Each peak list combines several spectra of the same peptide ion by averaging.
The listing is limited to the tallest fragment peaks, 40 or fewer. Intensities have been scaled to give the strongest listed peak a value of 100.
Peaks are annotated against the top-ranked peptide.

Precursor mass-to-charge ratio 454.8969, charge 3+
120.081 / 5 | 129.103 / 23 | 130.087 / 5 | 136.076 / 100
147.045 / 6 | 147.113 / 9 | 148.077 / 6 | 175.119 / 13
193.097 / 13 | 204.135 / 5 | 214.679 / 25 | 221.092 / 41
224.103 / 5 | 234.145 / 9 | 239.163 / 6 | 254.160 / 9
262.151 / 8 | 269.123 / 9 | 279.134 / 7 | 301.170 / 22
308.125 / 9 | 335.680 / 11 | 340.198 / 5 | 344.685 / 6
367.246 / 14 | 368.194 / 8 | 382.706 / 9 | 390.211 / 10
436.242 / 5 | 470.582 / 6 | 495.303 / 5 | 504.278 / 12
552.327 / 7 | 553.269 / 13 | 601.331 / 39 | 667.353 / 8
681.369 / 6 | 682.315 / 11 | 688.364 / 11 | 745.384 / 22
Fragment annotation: 175.119 [y1 +R], 262.151 [y2 +S], 390.211 [y3 +Q], 553.269 [y4 +Y], 682.315 [y5 +E], 254.160 [b2 +RP], 367.246 [b3 +I], 495.303 [b4 +Q], 552.327 [b5 +G], 681.369 [b6 +E], 136.076 [Imm-Y]
Shortlist:
#1 RPIQGEEYQSR	0.99
Chemical formula: C57H91N19O20 | Calculated monoisotopic mass: 1361.6688 Da | Explained intensity: 36% | From protein: Xanthine permease XanQ (xanQ, P67444) | Protein's organism: Escherichia coli | Order taken from the database: R1-P2

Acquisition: Taxon: Escherichia coli. Acquired with HCD fragmentation.